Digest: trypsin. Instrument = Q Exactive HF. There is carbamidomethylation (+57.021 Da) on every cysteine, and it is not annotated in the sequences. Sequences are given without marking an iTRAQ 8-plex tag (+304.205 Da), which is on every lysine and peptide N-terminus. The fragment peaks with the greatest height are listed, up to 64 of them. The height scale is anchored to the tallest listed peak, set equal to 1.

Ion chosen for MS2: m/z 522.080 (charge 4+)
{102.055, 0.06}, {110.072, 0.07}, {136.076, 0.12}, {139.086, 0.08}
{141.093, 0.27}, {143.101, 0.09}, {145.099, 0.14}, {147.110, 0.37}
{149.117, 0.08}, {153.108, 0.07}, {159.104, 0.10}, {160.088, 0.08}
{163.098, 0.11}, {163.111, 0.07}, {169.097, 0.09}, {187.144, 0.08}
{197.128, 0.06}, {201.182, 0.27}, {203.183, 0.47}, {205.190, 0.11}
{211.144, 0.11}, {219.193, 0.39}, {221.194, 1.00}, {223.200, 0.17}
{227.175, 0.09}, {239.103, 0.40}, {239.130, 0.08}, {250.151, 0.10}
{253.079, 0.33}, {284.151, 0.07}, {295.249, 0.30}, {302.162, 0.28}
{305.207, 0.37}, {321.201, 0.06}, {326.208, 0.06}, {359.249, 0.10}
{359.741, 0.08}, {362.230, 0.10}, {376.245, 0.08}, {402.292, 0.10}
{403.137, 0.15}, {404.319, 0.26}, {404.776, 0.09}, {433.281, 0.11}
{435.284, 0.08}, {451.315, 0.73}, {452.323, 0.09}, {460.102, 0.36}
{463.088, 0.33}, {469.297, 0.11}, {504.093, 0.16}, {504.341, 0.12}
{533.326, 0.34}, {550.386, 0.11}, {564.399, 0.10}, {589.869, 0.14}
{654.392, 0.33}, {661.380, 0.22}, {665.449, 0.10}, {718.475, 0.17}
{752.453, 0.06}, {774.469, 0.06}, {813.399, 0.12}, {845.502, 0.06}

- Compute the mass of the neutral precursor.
  Result 2084.291 Da; calc: (m/z − 1.00728) × 4.

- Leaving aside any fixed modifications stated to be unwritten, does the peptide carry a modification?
  No, none.

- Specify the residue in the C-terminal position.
  Lysine, K.

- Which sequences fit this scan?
  AKEQLEITIK
Match probability: 99%

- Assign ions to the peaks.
  451.315 y1, 533.326 b4++, 654.392 b6++, 589.869 b5++, 469.297 b3++, 564.399 y2, 665.449 y3, 404.776 b2++, 376.245 b1, 752.453 b8-H2O++, 102.055 E immonium

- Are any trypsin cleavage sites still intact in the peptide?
  1: after K2.

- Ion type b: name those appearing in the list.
  b1, b2, b3, b4, b5 and b6.

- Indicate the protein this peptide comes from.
  Vigilin (C7M84_016642, A0A3R7PAP7), residues 796 to 805 (not unique: other genes encoding it, 1).